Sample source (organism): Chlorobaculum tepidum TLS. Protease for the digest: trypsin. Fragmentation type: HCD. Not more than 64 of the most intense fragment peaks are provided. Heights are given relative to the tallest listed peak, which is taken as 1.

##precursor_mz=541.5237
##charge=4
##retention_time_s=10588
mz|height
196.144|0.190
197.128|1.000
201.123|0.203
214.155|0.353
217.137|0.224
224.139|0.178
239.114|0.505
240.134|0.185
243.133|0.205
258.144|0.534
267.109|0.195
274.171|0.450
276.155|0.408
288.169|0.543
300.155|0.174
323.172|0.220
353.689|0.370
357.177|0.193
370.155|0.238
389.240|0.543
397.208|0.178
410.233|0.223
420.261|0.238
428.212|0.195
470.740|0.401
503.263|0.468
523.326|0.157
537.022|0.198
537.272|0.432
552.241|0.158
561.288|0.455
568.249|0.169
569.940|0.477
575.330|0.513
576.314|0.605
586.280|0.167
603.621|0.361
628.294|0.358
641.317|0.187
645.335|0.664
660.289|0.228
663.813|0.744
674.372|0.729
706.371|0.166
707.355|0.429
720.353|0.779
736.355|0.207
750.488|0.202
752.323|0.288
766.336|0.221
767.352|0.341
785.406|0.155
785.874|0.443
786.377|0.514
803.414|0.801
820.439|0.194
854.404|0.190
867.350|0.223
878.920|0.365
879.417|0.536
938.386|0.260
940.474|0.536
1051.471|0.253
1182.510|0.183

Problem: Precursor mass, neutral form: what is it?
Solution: 2162.066 Da = 4 × (m/z − 1.00728).

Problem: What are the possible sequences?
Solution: QLLTHMLADAEHELGDIEK 0.99

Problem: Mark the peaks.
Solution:
ion	m/z
a(2)	214.155
b(2)-H2O	224.139
internal TH	239.114
internal EL	243.133
y(2)-H2O	258.144
internal EH	267.109
y(2)	276.155
b(5)-H2O++	288.169
internal LAD	300.155
b(6)-H2O++	353.689
y(9)+++	357.177
internal THM	370.155
y(3)	389.240
b(7)-H2O++	410.233
y(8)++	470.740
b(9)-H2O++	503.263
precursor-H2O++++	537.022
precursor-NH3++++	537.272
y(5)	561.288
y(15)+++	569.940
b(5)-H2O	575.330
b(5)-NH3	576.314
y(16)+++	603.621
y(11)++	628.294
y(17)+++	641.317
y(12)++	663.813
y(6)	674.372
b(6)-H2O	706.371
b(6)-NH3	707.355
y(13)++	720.353
b(13)-H2O++	736.355
y(7)-H2O	785.406
y(14)++	785.874
y(14)++ isotope	786.377
y(7)	803.414
b(7)-NH3	820.439
y(15)++	854.404
b(16)-H2O++	878.920
b(16)-NH3++	879.417
y(8)	940.474

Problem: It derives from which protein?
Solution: Amidophosphoribosyltransferase (purF, Q8KFL3), residues 423 to 441.

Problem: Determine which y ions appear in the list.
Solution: y2, y3, y5, y6, y7, y8, y9, y11, y12, y13, y14, y15, y16 and y17.